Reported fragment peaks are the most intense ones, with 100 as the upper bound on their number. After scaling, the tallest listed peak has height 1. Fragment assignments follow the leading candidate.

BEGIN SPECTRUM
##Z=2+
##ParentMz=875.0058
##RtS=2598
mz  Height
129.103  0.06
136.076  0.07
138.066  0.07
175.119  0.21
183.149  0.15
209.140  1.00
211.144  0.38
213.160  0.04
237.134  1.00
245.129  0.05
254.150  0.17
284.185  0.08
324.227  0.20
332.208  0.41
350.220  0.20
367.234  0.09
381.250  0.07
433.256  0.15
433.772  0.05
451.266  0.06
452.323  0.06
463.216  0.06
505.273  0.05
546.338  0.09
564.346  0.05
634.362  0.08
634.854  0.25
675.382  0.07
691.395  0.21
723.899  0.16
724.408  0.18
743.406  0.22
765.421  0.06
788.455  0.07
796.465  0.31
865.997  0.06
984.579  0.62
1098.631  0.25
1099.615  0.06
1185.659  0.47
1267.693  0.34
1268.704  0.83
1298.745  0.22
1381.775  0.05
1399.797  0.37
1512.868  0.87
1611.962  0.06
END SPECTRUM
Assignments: 175.12 [y1 +R], 505.27 [y4 +QTT], 675.38 [y6 +GI], 788.46 [y7 +L], 984.58 [y9 +PV], 1098.63 [y10 +N], 1185.66 [y11 +S], 1298.75 [y12 +L], 1399.80 [y13 +T], 1512.87 [y14 +L], 1611.96 [y15 +V], 237.13 [b2 +HV], 350.22 [b3 +L], 451.27 [b4 +T], 564.35 [b5 +L], 765.42 [b7 +SN], 1381.78 [y13-H2O], 691.40 [y13-H2O++], 332.21 [b3-H2O], 433.26 [b4-H2O], 546.34 [b5-H2O], 209.14 [a2], 866.00 [precursor-H2O++], 213.16 [internal VL], 367.23 [internal PVLG]
Leading candidate: HVLTLSNPVLGIQTTR, 99%
Modified residues: none; Theoretical neutral mass: 1747.9945 Da; Precursor mass error: +1.5 ppm; Cleavages seen: 11 of 15; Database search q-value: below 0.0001; Measured neutral mass: 1747.997 Da

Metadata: The sample originates from Myxococcus xanthus DK 1622. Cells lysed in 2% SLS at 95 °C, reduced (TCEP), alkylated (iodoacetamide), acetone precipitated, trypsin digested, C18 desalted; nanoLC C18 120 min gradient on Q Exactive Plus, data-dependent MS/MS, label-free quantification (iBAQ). Experimental condition: strain: DK1622 derivative. Protein cleavage by trypsin.